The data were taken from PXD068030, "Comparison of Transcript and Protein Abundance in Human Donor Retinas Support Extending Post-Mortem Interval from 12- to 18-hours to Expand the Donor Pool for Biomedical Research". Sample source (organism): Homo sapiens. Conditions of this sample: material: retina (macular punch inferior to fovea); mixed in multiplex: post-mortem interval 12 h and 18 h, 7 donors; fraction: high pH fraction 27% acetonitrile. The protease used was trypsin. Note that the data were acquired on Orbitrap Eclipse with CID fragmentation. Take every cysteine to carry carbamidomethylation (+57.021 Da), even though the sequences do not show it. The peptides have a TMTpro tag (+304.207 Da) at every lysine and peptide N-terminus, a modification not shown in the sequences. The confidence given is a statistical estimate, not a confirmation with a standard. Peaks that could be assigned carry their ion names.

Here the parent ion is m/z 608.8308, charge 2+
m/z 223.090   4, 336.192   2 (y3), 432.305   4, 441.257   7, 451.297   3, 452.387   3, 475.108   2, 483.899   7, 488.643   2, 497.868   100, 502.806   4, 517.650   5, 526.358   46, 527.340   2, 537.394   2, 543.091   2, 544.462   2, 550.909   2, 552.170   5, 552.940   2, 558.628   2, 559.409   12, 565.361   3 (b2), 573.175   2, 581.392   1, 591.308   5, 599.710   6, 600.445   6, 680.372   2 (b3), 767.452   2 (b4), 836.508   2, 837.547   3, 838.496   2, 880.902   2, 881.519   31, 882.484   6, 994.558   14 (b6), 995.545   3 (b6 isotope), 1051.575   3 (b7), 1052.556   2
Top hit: FLDSNIGF - good, 90%
Precursor mass error: +0.8 ppm; Matched intensity: 9%; Bonds covered: 6 of 7; Protein's organism: Homo sapiens; Observed mass: 1215.647 Da